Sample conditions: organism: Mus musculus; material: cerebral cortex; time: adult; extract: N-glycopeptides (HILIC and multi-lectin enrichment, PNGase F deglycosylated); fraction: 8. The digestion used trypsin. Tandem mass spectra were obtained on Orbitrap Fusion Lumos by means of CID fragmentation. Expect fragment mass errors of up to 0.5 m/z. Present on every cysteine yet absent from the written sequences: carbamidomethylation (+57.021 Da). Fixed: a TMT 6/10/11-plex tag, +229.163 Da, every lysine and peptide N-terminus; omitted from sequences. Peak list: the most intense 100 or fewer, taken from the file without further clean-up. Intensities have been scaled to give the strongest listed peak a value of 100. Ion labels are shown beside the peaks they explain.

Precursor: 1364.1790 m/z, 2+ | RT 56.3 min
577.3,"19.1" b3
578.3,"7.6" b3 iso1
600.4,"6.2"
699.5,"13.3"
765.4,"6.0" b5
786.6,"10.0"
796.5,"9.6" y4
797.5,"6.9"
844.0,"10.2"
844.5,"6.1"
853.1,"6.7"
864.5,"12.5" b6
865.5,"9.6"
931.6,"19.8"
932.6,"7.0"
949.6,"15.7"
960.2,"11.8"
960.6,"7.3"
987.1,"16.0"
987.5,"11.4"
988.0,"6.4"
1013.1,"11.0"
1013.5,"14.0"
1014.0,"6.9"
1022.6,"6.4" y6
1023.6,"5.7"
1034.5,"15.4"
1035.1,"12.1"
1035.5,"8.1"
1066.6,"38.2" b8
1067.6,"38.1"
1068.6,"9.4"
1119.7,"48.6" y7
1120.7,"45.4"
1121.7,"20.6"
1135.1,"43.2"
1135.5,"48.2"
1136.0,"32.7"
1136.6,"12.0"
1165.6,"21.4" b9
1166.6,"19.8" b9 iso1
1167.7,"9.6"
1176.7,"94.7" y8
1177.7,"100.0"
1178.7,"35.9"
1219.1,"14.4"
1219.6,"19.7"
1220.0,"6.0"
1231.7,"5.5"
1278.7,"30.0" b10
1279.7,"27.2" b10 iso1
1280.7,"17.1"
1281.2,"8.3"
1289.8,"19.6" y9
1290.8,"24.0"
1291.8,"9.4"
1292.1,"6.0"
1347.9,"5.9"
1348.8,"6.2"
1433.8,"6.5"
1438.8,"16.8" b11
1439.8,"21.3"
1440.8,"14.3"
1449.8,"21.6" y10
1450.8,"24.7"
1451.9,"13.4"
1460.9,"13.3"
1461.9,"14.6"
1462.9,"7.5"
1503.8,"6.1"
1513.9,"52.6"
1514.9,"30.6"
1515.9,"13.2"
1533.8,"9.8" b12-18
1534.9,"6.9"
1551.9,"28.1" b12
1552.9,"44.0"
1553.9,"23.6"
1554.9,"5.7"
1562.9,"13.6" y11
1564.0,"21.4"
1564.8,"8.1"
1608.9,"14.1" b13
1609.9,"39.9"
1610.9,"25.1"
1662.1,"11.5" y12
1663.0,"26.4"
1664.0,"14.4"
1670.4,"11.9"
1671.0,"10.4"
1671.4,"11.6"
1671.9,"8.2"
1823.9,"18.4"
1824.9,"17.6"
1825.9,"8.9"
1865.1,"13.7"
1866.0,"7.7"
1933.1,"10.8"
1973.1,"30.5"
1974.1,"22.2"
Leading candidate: MTN(deam)STVSDVLCIGPPEYQEK
Reliability: 95%
Modifications: deamidation on N3 | Molecular formula: C112[13C]8H193N25[15N]2O40S2 | Theoretical neutral mass: 2726.3549 Da | Mass error: -4.2 ppm | Share of listed intensity explained: 26% | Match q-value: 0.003 | Order not fixed by the main ion series: M1-N3, S4-T5, S7-D8, P15-E16, Y17-K20